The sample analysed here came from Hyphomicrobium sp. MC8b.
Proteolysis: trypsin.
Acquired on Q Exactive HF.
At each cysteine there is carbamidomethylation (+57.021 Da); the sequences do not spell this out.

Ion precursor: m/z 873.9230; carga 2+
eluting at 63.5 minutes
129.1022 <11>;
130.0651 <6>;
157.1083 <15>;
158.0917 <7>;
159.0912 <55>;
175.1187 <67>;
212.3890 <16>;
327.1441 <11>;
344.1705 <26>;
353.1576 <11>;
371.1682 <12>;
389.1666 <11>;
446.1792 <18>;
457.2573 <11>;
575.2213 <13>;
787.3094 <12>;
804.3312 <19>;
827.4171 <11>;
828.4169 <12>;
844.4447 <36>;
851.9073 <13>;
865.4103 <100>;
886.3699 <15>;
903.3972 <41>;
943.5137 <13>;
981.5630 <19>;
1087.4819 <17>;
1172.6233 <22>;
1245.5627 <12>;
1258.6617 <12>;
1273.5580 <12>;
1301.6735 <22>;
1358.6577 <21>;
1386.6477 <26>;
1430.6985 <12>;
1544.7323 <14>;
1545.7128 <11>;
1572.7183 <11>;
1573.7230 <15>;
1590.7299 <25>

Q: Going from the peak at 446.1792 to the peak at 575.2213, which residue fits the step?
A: The gap equals 129.0421 and corresponds to glutamate (E), which has a residue mass of 129.0426.

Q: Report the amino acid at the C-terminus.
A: Arginine, symbol R.

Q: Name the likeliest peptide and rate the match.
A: RCEETQVPSWLWR
Reliability: 99%

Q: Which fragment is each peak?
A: {"y(1)-H2O": 157.1083, "y(1)-NH3": 158.0917, "W immonium": 159.0912, "y(1)": 175.1187, "y(2)-NH3": 344.1705, "internal-PSW-H2O": 353.1576, "internal-PSW": 371.1682, "b(3)": 446.1792, "y(3)-NH3": 457.2573, "b(4)": 575.2213, "b(6)-NH3": 787.3094, "b(6)": 804.3312, "y(6)-NH3": 827.4171, "y(6)-NH3 isotope": 828.4169, "y(6)": 844.4447, "precursor-NH3++": 865.4103, "b(7)-NH3": 886.3699, "b(7)": 903.3972, "y(7)": 943.5137, "b(9)": 1087.4819, "y(9)": 1172.6233, "a(10)": 1245.5627, "b(10)": 1273.5580, "y(10)": 1301.6735, "a(11)": 1358.6577, "b(11)": 1386.6477, "y(11)": 1430.6985, "a(12)": 1544.7323, "b(12)": 1572.7183, "y(12)-NH3": 1573.7230, "y(12)": 1590.7299}